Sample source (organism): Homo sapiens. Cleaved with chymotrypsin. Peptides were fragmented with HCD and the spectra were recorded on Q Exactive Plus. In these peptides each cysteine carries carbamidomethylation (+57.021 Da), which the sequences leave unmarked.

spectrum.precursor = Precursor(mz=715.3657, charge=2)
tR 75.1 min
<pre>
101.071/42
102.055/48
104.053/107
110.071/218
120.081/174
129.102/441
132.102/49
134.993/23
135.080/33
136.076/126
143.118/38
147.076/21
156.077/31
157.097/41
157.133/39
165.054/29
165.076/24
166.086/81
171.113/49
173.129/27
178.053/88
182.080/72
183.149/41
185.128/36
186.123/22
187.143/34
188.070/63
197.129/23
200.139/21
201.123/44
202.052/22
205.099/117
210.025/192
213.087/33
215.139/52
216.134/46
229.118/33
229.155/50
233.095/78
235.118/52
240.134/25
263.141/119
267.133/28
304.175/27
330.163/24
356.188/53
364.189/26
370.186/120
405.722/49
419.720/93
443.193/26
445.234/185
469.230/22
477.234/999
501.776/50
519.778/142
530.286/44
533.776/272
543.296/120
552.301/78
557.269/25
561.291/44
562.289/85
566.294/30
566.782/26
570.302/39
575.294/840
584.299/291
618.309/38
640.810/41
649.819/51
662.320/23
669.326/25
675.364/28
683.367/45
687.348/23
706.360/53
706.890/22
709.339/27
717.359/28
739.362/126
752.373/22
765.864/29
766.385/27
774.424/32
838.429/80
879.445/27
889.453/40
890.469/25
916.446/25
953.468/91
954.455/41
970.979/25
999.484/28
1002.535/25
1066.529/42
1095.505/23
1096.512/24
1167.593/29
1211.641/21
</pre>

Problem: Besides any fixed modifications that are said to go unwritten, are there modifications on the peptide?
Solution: Yes: oxidation on M2.

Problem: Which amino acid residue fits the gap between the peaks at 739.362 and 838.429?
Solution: gap=99.067; residue=valine (V); residue mass=99.068

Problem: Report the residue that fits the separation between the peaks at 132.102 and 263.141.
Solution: Measured gap 131.039 versus residue mass 131.040: a match to methionine (M).

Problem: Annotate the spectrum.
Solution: 132.102 [y1]; 263.141 [y2]; 364.189 [y3]; 1211.641 [y11]; 739.362 [b7]; 370.186 [b7^2+]; 838.429 [b8]; 419.720 [b8^2+]; 953.468 [b9]; 477.234 [b9^2+]; 533.776 [b10^2+]; 1167.593 [b11]; 584.299 [b11^2+]; 649.819 [b12^2+]; 675.364 [b7-CH4SO]; 575.294 [b11-H2O^2+]; 640.810 [b12-H2O^2+]; 683.367 [parent-CH4SO^2+]; 706.360 [parent-H2O^2+]; 187.143 [int(LT-CO)]; 197.129 [int(LT-H2O)]; 201.123 [int(DL-CO)]; 205.099 [int(TM-CO)]; 215.139 [int(LT)]; 229.118 [int(DL)]; 233.095 [int(TM)]; 330.163 [int(DLT)]; 104.053 [M immonium]; 110.071 [H immonium]

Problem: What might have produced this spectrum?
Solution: AM[+15.9949]IRGGHVDLTML
Reliability: near certain

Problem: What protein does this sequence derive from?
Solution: Succinyl-CoA:3-ketoacid coenzyme A transferase 1, mitochondrial (OXCT1, P55809), residues 387 to 399.

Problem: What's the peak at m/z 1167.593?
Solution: m/z: 1167.593 | Ion: b11 | Description: the first 11 residues (AMIRGGHVDLT), charge 1+